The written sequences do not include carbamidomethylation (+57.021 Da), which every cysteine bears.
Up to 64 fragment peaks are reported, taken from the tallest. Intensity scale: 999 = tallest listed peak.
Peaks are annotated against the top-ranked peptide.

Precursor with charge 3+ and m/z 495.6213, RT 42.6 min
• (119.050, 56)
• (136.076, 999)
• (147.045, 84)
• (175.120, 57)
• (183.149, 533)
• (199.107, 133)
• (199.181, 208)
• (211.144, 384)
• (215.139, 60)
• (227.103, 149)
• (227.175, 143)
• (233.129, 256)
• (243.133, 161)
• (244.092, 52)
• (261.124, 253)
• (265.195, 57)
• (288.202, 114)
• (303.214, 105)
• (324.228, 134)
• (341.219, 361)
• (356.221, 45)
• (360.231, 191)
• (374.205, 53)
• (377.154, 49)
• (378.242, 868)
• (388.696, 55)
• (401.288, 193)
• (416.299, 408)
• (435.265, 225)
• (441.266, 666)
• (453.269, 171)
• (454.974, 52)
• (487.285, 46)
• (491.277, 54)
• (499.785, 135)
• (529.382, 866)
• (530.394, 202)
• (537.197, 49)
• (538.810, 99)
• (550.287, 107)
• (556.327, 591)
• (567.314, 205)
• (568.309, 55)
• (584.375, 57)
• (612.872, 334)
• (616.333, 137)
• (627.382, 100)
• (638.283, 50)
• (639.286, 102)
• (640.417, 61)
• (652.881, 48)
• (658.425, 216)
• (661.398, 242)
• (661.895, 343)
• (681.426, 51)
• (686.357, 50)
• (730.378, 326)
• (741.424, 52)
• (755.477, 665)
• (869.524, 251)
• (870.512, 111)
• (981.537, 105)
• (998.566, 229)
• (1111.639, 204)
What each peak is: 136.08 -> imm. Y, 183.15 -> internal PI-CO, 199.11 -> internal PE-CO, 199.18 -> internal IL-CO, 211.14 -> internal PI, 215.14 -> internal LE-CO, 227.10 -> internal PE, 227.18 -> internal IL, 233.13 -> a(2)+, 243.13 -> internal LE, 244.09 -> internal EN, 261.12 -> b(2)+, 265.20 -> y(4)++, 303.21 -> y(2)+, 324.23 -> internal PIL, 356.22 -> internal ILE, 374.21 -> b(3)+, 378.24 -> y(6)++, 416.30 -> y(3)+, 435.27 -> y(7)++, 441.27 -> y(11)+++, 453.27 -> internal PILE, 491.28 -> y(8)-NH3++, 499.79 -> y(8)++, 529.38 -> y(4)+, 556.33 -> y(9)++, 567.31 -> internal PILEN, 612.87 -> y(10)++, 616.33 -> b(5)+, 640.42 -> y(5)-H2O+, 652.88 -> y(11)-NH3++, 658.43 -> y(5)+, 661.40 -> y(11)++, 661.90 -> y(11)++ isotope, 730.38 -> b(6)+, 755.48 -> y(6)+, 869.52 -> y(7)+, 981.54 -> y(8)-NH3+, 998.57 -> y(8)+, 1111.64 -> y(9)+
Call: YPILENPEILRK (99%)
PTMs: none; Formula: C69H113N17O19; Precursor mass error: +1.5 ppm; Protein match: Cyclin-H (CCNH, P51946); Organism: Homo sapiens; Measured neutral mass: 1483.842 Da; Residues whose order the peaks leave open: R11-K12

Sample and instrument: Species: Homo sapiens. The enzyme used for digestion was trypsin. These are HCD spectra.